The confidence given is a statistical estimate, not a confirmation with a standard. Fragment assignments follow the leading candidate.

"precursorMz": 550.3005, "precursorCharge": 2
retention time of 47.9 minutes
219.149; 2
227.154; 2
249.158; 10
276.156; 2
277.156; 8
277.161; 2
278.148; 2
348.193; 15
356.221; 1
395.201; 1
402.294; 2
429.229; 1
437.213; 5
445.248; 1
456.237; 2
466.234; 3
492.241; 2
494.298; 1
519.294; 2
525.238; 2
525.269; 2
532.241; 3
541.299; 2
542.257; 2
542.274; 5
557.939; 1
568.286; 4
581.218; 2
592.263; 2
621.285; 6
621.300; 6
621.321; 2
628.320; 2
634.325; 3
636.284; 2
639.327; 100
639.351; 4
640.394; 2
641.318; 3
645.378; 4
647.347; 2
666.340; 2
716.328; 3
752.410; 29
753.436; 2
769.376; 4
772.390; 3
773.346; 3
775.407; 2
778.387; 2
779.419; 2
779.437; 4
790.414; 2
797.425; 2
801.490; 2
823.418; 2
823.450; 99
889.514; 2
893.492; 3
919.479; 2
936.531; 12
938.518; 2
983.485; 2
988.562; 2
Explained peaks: a2 (249.158), b2 (277.156), b3 (348.193), y3 (395.201), precursor-H2O 2+ (541.299), y4 (542.274), y5 (639.327), y6 (752.410), y7 (823.450), y8 (936.531)
Suggested sequence: YLALPFGYR
Probability: 99%
Elemental formula: C55H78N12O12
Theoretical neutral mass: 1098.5862 Da
Precursor mass error: +0.2 ppm
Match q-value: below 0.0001
From protein: Imm33-like domain-containing protein (D1632_14105, A0A3M7L925)
Protein's organism: Chryseobacterium nematophagum
Precursor neutral mass: 1098.586 Da
Residues whose order the peaks leave open: G7-R9

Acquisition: organism=Chryseobacterium nematophagum. Conditions of this sample: material: culture supernatant (secreted proteins); time: overnight culture; extract: TCA precipitation. The protease here was trypsin. The instrument was timsTOF HT.